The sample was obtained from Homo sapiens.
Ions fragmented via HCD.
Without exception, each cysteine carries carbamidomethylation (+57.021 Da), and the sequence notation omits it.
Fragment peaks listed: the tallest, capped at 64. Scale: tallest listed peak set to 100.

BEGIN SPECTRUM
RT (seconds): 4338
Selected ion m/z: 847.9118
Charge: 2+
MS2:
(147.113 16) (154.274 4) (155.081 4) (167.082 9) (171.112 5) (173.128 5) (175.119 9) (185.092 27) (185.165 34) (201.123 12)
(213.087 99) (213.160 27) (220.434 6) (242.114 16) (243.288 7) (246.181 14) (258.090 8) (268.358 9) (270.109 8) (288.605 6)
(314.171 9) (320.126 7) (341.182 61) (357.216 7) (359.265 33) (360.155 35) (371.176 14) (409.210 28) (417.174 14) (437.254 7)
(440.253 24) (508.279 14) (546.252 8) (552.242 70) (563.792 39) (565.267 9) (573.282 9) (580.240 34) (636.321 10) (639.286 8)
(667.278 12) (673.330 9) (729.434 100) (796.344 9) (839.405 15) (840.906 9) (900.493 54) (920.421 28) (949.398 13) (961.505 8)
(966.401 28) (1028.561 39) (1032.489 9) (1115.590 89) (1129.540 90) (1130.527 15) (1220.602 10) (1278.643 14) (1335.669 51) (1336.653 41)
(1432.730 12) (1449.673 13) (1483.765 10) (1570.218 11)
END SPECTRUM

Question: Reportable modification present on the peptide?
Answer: No modification to report.

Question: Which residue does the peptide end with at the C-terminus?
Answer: K (lysine).

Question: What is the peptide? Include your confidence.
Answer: PDFGYSQGNPCILVK, 0.99

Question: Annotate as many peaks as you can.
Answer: 147.11 [y1]; 246.18 [y2]; 359.27 [y3]; 729.43 [y6]; 900.49 [y8]; 1028.56 [y9]; 1115.59 [y10]; 1278.64 [y11]; 1335.67 [y12]; 213.09 [b2]; 360.16 [b3]; 417.17 [b4]; 580.24 [b5]; 667.28 [b6]; 966.40 [b9]; 185.09 [a2]; 552.24 [a5]; 839.41 [parent-NH3^2]; 185.17 [LV-CO internal]; 213.16 [LV internal]; 258.09 [PC internal]; 320.13 [DFG internal]; 371.18 [PCI internal]

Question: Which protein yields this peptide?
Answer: Sodium/potassium-transporting ATPase subunit beta-3 (ATP1B3, P54709), residues 160 to 174.

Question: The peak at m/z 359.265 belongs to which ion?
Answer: m/z 359.265: y3, the last 3 residues (LVK), charge 1+.

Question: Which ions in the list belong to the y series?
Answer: y1, y2, y3, y6, y8, y9, y10, y11 and y12.

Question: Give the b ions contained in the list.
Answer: b2, b3, b4, b5, b6 and b9.